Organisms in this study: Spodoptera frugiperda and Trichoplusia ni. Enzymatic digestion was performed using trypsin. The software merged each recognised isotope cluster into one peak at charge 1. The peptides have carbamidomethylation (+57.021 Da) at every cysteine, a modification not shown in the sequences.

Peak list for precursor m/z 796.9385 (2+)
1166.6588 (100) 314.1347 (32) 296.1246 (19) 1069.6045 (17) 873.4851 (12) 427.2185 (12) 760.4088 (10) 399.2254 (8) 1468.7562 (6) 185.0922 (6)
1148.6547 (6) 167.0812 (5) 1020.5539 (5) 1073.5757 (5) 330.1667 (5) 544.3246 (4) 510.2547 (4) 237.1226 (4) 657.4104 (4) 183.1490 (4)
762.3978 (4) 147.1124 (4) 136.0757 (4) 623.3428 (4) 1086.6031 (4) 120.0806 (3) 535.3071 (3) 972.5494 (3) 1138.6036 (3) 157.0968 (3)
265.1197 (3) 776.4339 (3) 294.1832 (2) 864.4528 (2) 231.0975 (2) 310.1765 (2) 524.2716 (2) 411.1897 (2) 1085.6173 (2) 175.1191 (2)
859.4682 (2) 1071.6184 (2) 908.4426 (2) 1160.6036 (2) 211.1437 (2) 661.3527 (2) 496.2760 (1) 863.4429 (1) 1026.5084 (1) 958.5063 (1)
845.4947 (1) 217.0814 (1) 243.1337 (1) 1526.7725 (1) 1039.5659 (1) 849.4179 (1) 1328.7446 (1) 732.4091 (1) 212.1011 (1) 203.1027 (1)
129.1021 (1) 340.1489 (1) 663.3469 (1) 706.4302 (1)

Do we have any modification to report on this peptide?
The answer is no.

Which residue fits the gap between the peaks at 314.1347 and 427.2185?
With a residue mass of 113.0841, leucine or isoleucine (L/I) matches the gap of 113.0838.

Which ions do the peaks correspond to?
147.1124 y1, 294.1832 y2, 544.3246 y4, 657.4104 y5, 859.4682 y7, 972.5494 y8, 1069.6045 y9, 535.3071 y9²⁺, 1166.6588 y10, 185.0922 b2, 314.1347 b3, 427.2185 b4, 524.2716 b5, 129.1021 y1-H2O, 1148.6547 y10-H2O, 167.0812 b2-H2O, 296.1246 b3-H2O, 157.0968 a2, 399.2254 a4, 496.2760 a5, 183.1490 internal-LP-CO, 211.1437 internal-LP, 217.0814 internal-SE, 243.1337 internal-EL, 330.1667 internal-SEL, 510.2547 internal-PPLSD, 623.3428 internal-PPLSDL, 663.3469 internal-PLSDLH, 120.0806 imm F

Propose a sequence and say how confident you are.
PSELPPLSDLHLFK (secure, 99%)

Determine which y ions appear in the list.
y1, y2, y4, y5, y7, y8, y9 and y10.

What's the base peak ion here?
m/z 1166.6588 represents y10, namely the last 10 residues (PPLSDLHLFK), charge 1+.

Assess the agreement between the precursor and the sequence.
Using the theoretical m/z of 796.9378, one obtains an error of +0.9 ppm.